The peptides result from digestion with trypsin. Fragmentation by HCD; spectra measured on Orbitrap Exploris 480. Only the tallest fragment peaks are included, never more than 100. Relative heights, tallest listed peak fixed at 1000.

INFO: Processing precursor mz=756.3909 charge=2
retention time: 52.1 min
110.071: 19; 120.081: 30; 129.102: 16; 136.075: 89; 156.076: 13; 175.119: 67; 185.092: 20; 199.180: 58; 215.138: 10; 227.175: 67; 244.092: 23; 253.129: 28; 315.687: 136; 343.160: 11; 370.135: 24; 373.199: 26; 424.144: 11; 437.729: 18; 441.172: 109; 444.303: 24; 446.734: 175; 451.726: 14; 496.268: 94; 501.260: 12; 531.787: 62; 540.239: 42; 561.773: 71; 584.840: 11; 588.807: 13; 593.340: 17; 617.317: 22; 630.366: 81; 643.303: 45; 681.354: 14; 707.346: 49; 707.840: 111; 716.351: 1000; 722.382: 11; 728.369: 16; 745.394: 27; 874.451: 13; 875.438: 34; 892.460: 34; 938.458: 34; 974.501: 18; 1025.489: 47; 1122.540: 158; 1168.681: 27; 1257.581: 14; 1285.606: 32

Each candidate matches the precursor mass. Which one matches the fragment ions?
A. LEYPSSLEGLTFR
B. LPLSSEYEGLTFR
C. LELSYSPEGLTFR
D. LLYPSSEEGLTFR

D (LLYPSSEEGLTFR). Matched ions (b and y): 3 for A, 3 for B, 3 for C and 10 for D.

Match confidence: very strong
Peak annotations: 120.08 (F immonium), 136.08 (Y immonium), 175.12 (y1), 199.18 (a2), 227.18 (b2), 561.77 (y10++), 593.34 (y5), 643.30 (y11++), 722.38 (y6), 938.46 (y8), 1025.49 (y9), 1122.54 (y10), 1285.61 (y11)